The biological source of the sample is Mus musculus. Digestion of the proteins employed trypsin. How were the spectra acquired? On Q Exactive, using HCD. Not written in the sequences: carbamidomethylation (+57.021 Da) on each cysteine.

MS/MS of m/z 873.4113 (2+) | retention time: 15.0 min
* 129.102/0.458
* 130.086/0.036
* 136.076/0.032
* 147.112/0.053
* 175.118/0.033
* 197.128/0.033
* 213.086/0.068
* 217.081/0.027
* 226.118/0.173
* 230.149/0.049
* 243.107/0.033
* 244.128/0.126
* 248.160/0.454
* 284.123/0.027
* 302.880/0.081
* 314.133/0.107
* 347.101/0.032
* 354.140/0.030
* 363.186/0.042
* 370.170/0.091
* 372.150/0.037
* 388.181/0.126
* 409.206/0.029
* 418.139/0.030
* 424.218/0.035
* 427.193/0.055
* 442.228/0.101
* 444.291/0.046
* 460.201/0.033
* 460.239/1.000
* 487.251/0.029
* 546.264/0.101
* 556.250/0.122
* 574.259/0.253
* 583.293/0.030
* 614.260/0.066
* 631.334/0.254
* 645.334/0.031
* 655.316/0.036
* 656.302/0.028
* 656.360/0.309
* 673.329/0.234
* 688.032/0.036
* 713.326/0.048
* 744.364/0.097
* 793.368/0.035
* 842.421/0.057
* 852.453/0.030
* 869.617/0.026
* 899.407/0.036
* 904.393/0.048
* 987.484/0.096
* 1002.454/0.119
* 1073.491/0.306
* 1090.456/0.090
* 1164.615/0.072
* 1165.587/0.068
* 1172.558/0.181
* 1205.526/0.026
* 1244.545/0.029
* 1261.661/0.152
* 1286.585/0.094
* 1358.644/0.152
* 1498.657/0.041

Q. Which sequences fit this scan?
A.
- GSDKWVACGEPVPDTK - almost certain, 99%

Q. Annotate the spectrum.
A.
y4: 460.239
y1-H2O: 129.102
y2: 248.160
y6: 656.360
y10: 1073.491
b5: 574.259
b6: 673.329
y11: 1172.558
y12: 1358.644
int DK: 244.128
b4: 388.181
b5-H2O: 556.250
y9: 1002.454
int PDT: 314.133
y4-H2O: 442.228
a5: 546.264
b7: 744.364
b12: 1286.585
b4-H2O: 370.170
b10: 1090.456
int PD: 213.086
y8: 842.421
y1: 147.112
y2-H2O: 230.149
b8: 904.393
y3: 363.186
b14: 1498.657
y1-NH3: 130.086
b6-H2O: 655.316
int PV: 197.128
int CGE: 347.101
a6: 645.334
int ACGE: 418.139
int PVPD: 409.206
b6-NH3: 656.302
int DT: 217.081
int GEP: 284.123

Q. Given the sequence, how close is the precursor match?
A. Compared with the calculated m/z (873.4118), the error amounts to -0.6 ppm.